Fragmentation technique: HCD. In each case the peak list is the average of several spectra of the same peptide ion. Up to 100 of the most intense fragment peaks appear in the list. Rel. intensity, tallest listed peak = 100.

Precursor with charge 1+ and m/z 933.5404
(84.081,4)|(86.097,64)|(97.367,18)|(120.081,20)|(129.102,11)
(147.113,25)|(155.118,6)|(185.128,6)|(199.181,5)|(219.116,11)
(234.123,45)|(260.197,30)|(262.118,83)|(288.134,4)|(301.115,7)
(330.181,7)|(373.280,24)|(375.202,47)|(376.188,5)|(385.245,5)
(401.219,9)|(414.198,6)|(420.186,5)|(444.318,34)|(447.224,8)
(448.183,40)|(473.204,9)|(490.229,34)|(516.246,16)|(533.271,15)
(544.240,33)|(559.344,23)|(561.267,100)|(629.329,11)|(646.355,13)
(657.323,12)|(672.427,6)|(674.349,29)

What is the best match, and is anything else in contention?
NFIDAIIK, 99%

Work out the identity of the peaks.
immonium K-NH3 (84.081); immonium L/I (86.097); immonium F (120.081); y1-H2O (129.102); y1 (147.113); internal AI (185.128); a2 (234.123); y2 (260.197); b2 (262.118); y3 (373.280); b3 (375.202); internal FID (376.188); y4 (444.318); internal FIDA (447.224); b4-NH3 (473.204); b4 (490.229); a5 (533.271); b5-NH3 (544.240); y5 (559.344); b5 (561.267); a6 (646.355); b6-NH3 (657.323); y6 (672.427); b6 (674.349)